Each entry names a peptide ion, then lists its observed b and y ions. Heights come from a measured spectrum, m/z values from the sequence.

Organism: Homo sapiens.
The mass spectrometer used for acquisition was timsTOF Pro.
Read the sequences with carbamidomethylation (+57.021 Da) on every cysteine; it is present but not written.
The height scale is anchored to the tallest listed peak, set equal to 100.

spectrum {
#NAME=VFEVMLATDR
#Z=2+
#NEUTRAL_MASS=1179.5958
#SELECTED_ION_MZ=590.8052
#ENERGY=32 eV
mass	rel. int.	annotation
247.144	45	b2
376.187	48	b3
391.194	32	y3
462.231	39	y4
575.315	100	y5
706.355	51	y6
805.424	57	y7
934.466	80	y8
1081.535	63	y9
}

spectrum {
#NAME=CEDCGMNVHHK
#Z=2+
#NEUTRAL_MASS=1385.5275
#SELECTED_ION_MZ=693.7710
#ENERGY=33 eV
mass	rel. int.	annotation
405.107	80	b3
421.231	100	y3
520.299	44	y4
565.138	61	b4
622.160	76	b5
634.342	49	y5
765.382	54	y6
822.404	45	y7
982.435	29	y8
1097.462	71	y9
1103.370	71	b9
}

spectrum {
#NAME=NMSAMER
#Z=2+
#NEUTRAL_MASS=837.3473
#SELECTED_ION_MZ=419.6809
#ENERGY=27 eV
mass	rel. int.	annotation
304.162	46	y2
435.202	48	y3
506.239	100	y4
593.271	93	y5
724.312	66	y6
}

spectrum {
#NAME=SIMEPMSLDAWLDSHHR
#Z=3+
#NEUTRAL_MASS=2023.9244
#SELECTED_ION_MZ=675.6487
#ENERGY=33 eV
mass	rel. int.	annotation
312.178	36	y2
332.164	32	b3
449.237	32	y3
461.206	76	b4
536.269	25	y4
558.259	28	b5
568.765	41	y9²⁺
651.296	22	y5
668.823	100	y11²⁺
689.300	49	b6
734.344	56	y12²⁺
764.380	32	y6
782.870	36	y13²⁺
847.391	39	y14²⁺
912.911	45	y15²⁺
950.459	57	y7
969.453	25	y16²⁺
1021.496	62	y8
1136.523	60	y9
1249.607	32	y10
1336.639	15	y11
1564.733	19	y13
}

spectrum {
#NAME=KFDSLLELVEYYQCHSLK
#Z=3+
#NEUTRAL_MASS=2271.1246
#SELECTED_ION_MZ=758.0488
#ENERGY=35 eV
mass	rel. int.	annotation
260.197	64	y2
347.229	66	y3
468.224	34	y7²⁺
484.288	34	y4
591.314	58	b5
644.318	32	y5
663.811	51	y10²⁺
704.398	6	b6
720.353	64	y11²⁺
772.377	45	y6
784.874	62	y12²⁺
833.440	84	b7
841.416	86	y13²⁺
935.440	51	y7
946.524	53	b8
998.988	51	y16²⁺
1045.593	40	b9
1063.517	64	b17²⁺
1072.522	100	y17²⁺
1098.504	53	y8
1174.635	51	b10
1227.546	44	y9
1337.699	31	b11
1568.741	14	y12
}

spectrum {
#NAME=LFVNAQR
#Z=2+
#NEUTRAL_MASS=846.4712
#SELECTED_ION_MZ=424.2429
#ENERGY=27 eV
mass	rel. int.	annotation
261.160	26	b2
374.215	19	y3
474.271	20	b4
488.258	46	y4
587.326	100	y5
734.394	79	y6
}